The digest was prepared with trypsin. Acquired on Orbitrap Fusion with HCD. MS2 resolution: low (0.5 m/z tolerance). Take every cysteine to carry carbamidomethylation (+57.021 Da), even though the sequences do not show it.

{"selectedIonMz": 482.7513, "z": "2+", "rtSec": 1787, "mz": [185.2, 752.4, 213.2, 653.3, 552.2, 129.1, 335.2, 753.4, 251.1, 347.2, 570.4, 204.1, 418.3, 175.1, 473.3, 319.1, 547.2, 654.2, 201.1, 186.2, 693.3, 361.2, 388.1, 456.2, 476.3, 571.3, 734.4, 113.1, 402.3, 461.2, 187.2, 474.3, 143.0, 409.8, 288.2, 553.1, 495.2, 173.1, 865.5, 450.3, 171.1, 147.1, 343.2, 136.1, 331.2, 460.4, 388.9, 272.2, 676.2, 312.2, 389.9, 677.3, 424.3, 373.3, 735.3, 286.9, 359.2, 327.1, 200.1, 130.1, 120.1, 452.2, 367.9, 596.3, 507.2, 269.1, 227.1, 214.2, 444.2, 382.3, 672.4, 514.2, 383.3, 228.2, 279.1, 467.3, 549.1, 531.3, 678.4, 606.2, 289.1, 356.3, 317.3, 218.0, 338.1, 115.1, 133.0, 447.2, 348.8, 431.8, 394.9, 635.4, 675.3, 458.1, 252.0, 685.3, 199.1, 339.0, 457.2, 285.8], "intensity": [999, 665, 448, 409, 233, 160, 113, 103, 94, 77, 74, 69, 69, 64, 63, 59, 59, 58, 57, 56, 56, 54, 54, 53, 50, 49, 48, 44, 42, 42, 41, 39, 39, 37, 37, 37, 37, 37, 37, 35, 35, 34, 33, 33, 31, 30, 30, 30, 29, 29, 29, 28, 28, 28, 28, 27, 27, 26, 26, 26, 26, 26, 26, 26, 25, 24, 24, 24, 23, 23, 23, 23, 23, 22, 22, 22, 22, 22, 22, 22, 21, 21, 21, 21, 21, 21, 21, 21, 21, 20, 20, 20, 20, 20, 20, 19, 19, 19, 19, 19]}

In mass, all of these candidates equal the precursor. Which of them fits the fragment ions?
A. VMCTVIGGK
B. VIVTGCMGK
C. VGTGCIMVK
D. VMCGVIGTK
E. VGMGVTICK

B
Matched b and y ions: 8 for A, 11 for B, 2 for C, 7 for D and 6 for E.

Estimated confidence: 99%
Ions assigned: y1-H2O at 129.1, y1 at 147.1, a2 at 185.2, y2 at 204.1, b2 at 213.2, b3 at 312.2, y3 at 335.2, y4 at 495.2, y5 at 552.2, y5 M+1 at 553.1, y6 at 653.3, y6 M+1 at 654.2, y7-H2O at 734.4, y7 at 752.4, y7 M+1 at 753.4, y8 at 865.5